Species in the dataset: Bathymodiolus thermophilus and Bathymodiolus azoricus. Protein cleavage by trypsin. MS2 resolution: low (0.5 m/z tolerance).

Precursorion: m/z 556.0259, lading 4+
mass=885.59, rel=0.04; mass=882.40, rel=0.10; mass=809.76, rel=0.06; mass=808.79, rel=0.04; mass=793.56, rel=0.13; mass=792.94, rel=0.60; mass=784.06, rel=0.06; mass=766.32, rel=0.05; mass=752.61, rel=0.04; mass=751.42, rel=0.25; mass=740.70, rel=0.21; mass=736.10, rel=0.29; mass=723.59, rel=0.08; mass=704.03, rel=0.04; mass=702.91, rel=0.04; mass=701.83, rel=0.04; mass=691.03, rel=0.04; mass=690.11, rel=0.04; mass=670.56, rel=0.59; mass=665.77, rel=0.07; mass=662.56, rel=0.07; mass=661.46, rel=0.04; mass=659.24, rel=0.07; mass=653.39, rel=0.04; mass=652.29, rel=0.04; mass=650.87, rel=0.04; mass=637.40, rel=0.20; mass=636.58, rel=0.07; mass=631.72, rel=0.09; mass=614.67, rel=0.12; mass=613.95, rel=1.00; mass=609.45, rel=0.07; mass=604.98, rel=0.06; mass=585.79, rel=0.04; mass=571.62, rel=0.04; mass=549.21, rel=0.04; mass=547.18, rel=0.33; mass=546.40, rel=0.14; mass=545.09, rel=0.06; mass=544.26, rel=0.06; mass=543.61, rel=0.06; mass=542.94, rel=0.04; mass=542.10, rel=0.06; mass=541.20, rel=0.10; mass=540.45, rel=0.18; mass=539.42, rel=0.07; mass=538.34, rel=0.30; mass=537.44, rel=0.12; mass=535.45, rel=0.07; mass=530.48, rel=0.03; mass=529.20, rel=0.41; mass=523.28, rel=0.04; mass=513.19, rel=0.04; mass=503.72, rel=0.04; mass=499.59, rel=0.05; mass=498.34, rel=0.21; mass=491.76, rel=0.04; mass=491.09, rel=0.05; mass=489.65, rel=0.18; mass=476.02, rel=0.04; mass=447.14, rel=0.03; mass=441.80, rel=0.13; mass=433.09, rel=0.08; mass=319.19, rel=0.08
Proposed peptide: HLGDDVNMLFSLADKTTTDK - fairly confident
Mass error: +0.6 ppm; Cleavages seen: 6 of 19
Explained peaks:
mass=885.59, rel=0.04, annotation=unknown; mass=882.40, rel=0.10, annotation=b8; mass=809.76, rel=0.06, annotation=unknown; mass=808.79, rel=0.04, annotation=unknown; mass=793.56, rel=0.13, annotation=unknown; mass=792.94, rel=0.60, annotation=y14^2; mass=784.06, rel=0.06, annotation=unknown; mass=766.32, rel=0.05, annotation=unknown; mass=752.61, rel=0.04, annotation=b7 iso1; mass=751.42, rel=0.25, annotation=b7; mass=740.70, rel=0.21, annotation=unknown; mass=736.10, rel=0.29, annotation=y13^2; mass=723.59, rel=0.08, annotation=unknown; mass=704.03, rel=0.04, annotation=unknown; mass=702.91, rel=0.04, annotation=unknown; mass=701.83, rel=0.04, annotation=unknown; mass=691.03, rel=0.04, annotation=unknown; mass=690.11, rel=0.04, annotation=unknown; mass=670.56, rel=0.59, annotation=y12^2; mass=665.77, rel=0.07, annotation=unknown; mass=662.56, rel=0.07, annotation=unknown; mass=661.46, rel=0.04, annotation=unknown; mass=659.24, rel=0.07, annotation=unknown; mass=653.39, rel=0.04, annotation=unknown; mass=652.29, rel=0.04, annotation=unknown; mass=650.87, rel=0.04, annotation=unknown; mass=637.40, rel=0.20, annotation=b6; mass=636.58, rel=0.07, annotation=unknown; mass=631.72, rel=0.09, annotation=unknown; mass=614.67, rel=0.12, annotation=unknown; mass=613.95, rel=1.00, annotation=y11^2; mass=609.45, rel=0.07, annotation=unknown; mass=604.98, rel=0.06, annotation=unknown; mass=585.79, rel=0.04, annotation=unknown; mass=571.62, rel=0.04, annotation=unknown; mass=549.21, rel=0.04, annotation=unknown; mass=547.18, rel=0.33, annotation=unknown; mass=546.40, rel=0.14, annotation=unknown; mass=545.09, rel=0.06, annotation=unknown; mass=544.26, rel=0.06, annotation=unknown; mass=543.61, rel=0.06, annotation=unknown; mass=542.94, rel=0.04, annotation=unknown; mass=542.10, rel=0.06, annotation=unknown; mass=541.20, rel=0.10, annotation=unknown; mass=540.45, rel=0.18, annotation=y10^2; mass=539.42, rel=0.07, annotation=b5 iso1; mass=538.34, rel=0.30, annotation=b5; mass=537.44, rel=0.12, annotation=unknown; mass=535.45, rel=0.07, annotation=unknown; mass=530.48, rel=0.03, annotation=unknown; mass=529.20, rel=0.41, annotation=y14^3; mass=523.28, rel=0.04, annotation=unknown; mass=513.19, rel=0.04, annotation=unknown; mass=503.72, rel=0.04, annotation=unknown; mass=499.59, rel=0.05, annotation=unknown; mass=498.34, rel=0.21, annotation=b9^2; mass=491.76, rel=0.04, annotation=unknown; mass=491.09, rel=0.05, annotation=unknown; mass=489.65, rel=0.18, annotation=unknown; mass=476.02, rel=0.04, annotation=unknown; mass=447.14, rel=0.03, annotation=unknown; mass=441.80, rel=0.13, annotation=unknown; mass=433.09, rel=0.08, annotation=unknown; mass=319.19, rel=0.08, annotation=b6^2